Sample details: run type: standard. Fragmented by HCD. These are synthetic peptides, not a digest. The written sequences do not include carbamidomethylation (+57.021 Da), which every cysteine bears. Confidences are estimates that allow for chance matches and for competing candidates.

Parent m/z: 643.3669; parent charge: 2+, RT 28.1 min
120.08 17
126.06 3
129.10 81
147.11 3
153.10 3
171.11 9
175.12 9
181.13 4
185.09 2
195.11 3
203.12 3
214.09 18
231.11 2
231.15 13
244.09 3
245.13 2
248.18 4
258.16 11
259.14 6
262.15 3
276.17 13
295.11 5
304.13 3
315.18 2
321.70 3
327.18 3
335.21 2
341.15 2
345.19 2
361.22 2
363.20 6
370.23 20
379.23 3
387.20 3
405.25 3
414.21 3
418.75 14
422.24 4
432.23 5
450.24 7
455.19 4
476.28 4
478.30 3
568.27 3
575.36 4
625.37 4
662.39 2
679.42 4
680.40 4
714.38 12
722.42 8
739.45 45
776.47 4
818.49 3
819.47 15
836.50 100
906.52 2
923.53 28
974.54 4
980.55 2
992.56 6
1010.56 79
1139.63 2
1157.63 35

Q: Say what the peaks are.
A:
* 836.50 = y8
* 1010.56 = y10
* 739.45 = y7
* 1157.63 = y11
* 923.53 = y9
* 370.23 = y7++
* 120.08 = imm F
* 819.47 = y8-NH3
* 418.75 = y8++
* 276.17 = b2
* 258.16 = b2-H2O
* 171.11 = int AV
* 175.12 = y1
* 722.42 = y7-NH3
* 450.24 = b4
* 363.20 = b3
* 992.56 = y10-H2O
* 259.14 = b2-NH3
* 432.23 = b4-H2O
* 422.24 = a4
* 575.36 = int PPPLAV
* 476.28 = int PPPLA
* 625.37 = y6-NH3
* 248.18 = a2
* 478.30 = int PPLAV
* 321.70 = y6++
* 262.15 = y2
* 379.23 = int PPLA
* 195.11 = int PP
* 818.49 = y8-H2O
* 335.21 = a3
* 185.09 = int SP
* 345.19 = b3-H2O
* 245.13 = y2-NH3
* 361.22 = y3

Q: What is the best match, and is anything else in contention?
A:
- KFSSPPPLAVSR, 0.99

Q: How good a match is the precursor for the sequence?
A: By calculation the m/z is 643.3668, which means an error of +0.2 ppm.